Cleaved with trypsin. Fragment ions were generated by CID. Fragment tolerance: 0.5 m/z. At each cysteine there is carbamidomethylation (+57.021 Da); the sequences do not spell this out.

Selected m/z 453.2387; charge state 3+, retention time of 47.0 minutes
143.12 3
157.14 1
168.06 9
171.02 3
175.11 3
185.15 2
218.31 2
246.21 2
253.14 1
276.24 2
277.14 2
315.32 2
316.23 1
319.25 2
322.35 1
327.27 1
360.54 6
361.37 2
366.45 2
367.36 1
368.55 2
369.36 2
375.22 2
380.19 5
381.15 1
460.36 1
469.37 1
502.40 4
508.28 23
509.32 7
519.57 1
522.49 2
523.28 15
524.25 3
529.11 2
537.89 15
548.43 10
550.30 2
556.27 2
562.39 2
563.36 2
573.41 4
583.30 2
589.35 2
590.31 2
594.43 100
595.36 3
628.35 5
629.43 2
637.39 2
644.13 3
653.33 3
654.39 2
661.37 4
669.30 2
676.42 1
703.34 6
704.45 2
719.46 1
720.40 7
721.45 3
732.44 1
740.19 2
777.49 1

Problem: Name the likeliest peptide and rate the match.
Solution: AVLAHM[+15.9949]PVYQGR
Match confidence: 99%

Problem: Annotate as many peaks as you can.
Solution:
594.43	y10^2+
523.28	y4
537.89	y9^2+
502.40	y8^2+
171.02	b2
175.11	y1
524.25	y4 isotope
143.12	a2
644.13	y11^2+